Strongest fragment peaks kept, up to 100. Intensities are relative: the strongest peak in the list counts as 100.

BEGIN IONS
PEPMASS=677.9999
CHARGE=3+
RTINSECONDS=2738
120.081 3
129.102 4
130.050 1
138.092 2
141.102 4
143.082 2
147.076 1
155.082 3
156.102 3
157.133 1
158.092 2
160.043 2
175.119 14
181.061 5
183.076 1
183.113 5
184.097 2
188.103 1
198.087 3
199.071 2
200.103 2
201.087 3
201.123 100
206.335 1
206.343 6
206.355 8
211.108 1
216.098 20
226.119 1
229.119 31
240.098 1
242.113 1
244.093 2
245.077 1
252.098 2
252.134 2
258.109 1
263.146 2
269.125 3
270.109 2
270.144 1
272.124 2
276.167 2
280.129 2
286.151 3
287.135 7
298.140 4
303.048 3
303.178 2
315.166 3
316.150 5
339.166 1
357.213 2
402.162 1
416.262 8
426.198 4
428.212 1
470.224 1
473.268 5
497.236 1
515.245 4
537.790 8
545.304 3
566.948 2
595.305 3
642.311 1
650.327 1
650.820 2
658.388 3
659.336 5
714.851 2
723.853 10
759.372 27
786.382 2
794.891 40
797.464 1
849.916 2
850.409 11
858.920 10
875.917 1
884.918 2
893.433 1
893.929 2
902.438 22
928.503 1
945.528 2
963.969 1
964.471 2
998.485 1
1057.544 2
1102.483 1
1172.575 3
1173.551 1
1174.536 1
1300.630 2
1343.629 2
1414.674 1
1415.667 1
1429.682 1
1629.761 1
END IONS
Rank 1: DLSQAAEQDEMRLELQR 99%
PTMs: none; Mass error: +4.3 ppm; Matched intensity: 80%; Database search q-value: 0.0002; Observed mass: 2030.978 Da; Residues the ladder does not order: D1-L2, M11-R12
Assignments: 175.119 y1 +R; 303.178 y2 +Q; 416.262 y3 +L; 545.304 y4 +E; 658.388 y5 +L; 945.528 y7 +MR; 473.268 y7 2+; 537.790 y8 2+ +E; 595.305 y9 2+ +D; 659.336 y10 2+ +Q; 723.853 y11 2+ +E; 759.372 y12 2+ +A; 794.891 y13 2+ +A; 858.920 y14 2+ +Q; 902.438 y15 2+ +S; 229.119 b2 +DL; 316.150 b3 +S; 515.245 b5 +QA; 158.092 y1-NH3; 286.151 y2-NH3; 797.464 y6-NH3; 928.503 y7-NH3; 1057.544 y8-NH3; 1172.575 y9-NH3; 1300.630 y10-NH3; 650.327 y10-H2O 2+; 650.820 y10-NH3 2+; 1429.682 y11-NH3; 714.851 y11-H2O 2+; 786.382 y13-NH3 2+; 849.916 y14-H2O 2+; 850.409 y14-NH3 2+; 893.433 y15-H2O 2+; 893.929 y15-NH3 2+; 211.108 b2-H2O; 298.140 b3-H2O; 426.198 b4-H2O; 497.236 b5-H2O; 201.123 a2; 143.082 AA internal; 183.076 AE-H2O internal; 188.103 SQ-CO internal; 198.087 SQ-H2O internal; 200.103 QA internal; 201.087 AE internal; 216.098 SQ internal; 240.098 EQ-H2O internal; 244.093 QD internal; 245.077 DE internal; 258.109 EQ internal; 269.125 SQA-H2O internal; 272.124 AAE internal; 287.135 SQA internal

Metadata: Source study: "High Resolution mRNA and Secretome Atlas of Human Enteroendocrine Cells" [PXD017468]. Sampled organism(s): Homo sapiens. Conditions of this sample: material: organoid conditioned medium; treatment: forskolin; dose: 10 µM; time: 24 h secretion after 5 days differentiation; extract: 10 kDa filtrate, endogenous peptides. Protease used: trypsin. Spectra were acquired by HCD fragmentation; the instrument was Q Exactive HF.